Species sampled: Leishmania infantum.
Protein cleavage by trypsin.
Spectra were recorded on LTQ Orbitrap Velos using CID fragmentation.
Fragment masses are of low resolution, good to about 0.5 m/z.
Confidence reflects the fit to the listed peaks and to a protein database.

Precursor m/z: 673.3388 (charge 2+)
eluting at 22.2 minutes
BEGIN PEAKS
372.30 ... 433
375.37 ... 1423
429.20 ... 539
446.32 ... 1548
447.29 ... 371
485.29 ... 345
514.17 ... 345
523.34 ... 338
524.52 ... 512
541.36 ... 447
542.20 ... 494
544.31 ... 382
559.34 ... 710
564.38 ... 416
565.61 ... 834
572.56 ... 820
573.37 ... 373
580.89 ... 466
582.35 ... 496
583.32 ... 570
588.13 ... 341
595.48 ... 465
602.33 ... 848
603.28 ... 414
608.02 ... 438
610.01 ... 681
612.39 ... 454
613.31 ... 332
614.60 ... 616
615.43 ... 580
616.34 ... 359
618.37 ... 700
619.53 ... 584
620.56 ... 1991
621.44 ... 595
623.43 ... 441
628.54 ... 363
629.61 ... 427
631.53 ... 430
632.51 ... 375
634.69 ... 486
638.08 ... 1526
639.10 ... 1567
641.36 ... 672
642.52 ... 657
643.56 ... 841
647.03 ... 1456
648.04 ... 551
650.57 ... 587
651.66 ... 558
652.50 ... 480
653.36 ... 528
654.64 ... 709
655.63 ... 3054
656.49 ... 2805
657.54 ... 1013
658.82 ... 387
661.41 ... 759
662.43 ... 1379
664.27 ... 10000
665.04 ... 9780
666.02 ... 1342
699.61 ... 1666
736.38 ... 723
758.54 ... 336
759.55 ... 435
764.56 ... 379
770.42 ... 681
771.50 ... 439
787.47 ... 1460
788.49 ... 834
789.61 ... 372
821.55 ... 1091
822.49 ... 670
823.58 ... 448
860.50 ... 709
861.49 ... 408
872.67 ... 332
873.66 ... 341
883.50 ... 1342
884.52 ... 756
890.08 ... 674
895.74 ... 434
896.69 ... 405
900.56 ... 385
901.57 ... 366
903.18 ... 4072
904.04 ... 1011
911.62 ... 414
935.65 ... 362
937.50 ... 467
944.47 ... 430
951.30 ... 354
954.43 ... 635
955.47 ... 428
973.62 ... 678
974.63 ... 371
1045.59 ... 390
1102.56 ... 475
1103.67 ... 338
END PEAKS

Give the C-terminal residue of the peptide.
R, arginine.

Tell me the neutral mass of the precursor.
First m/z − 1.00728, then × 2: 1344.663 Da.

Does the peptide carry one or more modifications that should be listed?
No reportable modification.

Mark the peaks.
375.37	y3
429.20	b4-17
883.50	b8-17
446.32	y4 or b4
787.47	b7 or y7
664.27	parent-18(2+)
884.52	b8-17 isotope

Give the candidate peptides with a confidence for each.
QDSDLNNLASIR
Assignment confidence: very high
Other contenders: none